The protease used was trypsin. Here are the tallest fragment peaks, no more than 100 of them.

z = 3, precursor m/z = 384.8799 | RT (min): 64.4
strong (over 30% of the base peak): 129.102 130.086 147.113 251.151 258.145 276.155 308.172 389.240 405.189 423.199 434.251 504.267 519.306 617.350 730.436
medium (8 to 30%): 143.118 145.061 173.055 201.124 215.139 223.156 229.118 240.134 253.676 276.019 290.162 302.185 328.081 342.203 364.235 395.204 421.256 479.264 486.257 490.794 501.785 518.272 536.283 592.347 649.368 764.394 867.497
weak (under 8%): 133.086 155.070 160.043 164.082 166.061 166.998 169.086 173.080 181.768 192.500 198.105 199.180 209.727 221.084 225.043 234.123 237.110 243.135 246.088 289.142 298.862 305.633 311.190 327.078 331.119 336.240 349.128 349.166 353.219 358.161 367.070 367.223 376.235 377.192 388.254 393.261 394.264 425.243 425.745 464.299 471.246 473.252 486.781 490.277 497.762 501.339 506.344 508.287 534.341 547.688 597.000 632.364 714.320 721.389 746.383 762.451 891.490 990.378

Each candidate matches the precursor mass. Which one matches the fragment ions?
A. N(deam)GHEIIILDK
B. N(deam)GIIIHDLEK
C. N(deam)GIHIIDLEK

C, namely N(deam)GIHIIDLEK.

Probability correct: 99%
Labelled peaks:
  147.113 y1
  276.155 y2
  389.240 y3
  504.267 y4
  617.350 y5
  730.436 y6
  867.497 y7
  434.251 y7(2+)
  490.794 y8(2+)
  519.306 y9(2+)
  173.055 b2
  423.199 b4
  536.283 b5
  649.368 b6
  764.394 b7
  129.102 y1-18
  130.086 y1-17
  486.257 y4-18
  425.243 y7-18(2+)
  405.189 b4-18
  518.272 b5-18
  746.383 b7-18
  145.061 a2
  258.145 a3
  395.204 a4
  508.287 a5
  201.124 int. ID-28
  215.139 int. LE-28
  223.156 int. IH-28
  229.118 int. ID
  243.135 int. LE
  251.151 int. IH
  308.172 int. GIH
  342.203 int. IID
  358.161 int. DLE
  364.235 int. IHI
  421.256 int. GIHI
  471.246 int. IDLE
  479.264 int. HIID